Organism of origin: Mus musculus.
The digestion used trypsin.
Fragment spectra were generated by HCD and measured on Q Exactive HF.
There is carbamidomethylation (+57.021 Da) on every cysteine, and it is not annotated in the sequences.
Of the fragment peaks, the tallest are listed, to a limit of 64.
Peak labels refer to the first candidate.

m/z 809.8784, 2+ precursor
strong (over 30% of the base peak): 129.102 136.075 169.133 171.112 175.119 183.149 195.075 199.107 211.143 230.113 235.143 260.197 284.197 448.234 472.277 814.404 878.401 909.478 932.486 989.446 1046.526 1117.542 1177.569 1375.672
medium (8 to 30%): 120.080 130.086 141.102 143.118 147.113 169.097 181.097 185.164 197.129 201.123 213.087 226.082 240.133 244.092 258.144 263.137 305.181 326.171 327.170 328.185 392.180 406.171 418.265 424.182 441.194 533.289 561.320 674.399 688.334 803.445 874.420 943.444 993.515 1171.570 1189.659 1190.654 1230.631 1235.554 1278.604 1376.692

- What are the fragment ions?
  1046.53: y8; 175.12: y1; 1177.57: y9; 448.23: y3; 1375.67: y11; 932.49: y7; 803.45: y6; 244.09: b2; 561.32: y4; 1278.60: y10; 688.33: y11 2+; 226.08: b2-H2O; 424.18: b4-H2O; 674.40: y5

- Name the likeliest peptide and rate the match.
  ENPTMNEELICLR
Chance of being right: 0.99
Probably mixed in: VTGMLKDVEDDLQR (2+, m/z 809.91): 201.12: b2; 258.14: b3; 874.42: y7; 989.45: y8; 1117.54: y9; 1230.63: y10